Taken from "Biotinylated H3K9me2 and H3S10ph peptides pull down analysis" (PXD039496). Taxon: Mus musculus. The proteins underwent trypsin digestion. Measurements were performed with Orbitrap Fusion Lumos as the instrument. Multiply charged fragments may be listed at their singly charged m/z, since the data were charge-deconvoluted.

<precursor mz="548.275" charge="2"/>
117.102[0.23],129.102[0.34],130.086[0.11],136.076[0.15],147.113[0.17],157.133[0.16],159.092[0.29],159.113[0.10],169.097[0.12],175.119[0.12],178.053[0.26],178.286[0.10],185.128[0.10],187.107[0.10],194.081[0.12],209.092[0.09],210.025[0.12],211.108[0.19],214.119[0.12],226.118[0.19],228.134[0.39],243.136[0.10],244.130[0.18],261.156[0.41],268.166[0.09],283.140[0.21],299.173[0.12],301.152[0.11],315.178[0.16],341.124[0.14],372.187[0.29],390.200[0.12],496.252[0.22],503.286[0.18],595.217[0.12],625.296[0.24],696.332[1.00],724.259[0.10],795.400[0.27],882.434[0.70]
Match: GGVSVAEFSSR
Conf.: 99%
Modified residues: none | Matched intensity: 40% | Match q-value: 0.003 | Protein match: ATP-dependent RNA helicase DDX51 (Ddx51, Q6P9R1) | Location: 501-511 | Cleavage: one end was not made by the enzyme
Marked peaks: y(1) at 175.119, b(3) at 214.119, internal-GVS-H2O at 226.118, internal-GVS at 244.130, b(4)-H2O at 283.140, b(4) at 301.152, y(4) at 496.252, y(5) at 625.296, y(6) at 696.332, y(7) at 795.400, y(8) at 882.434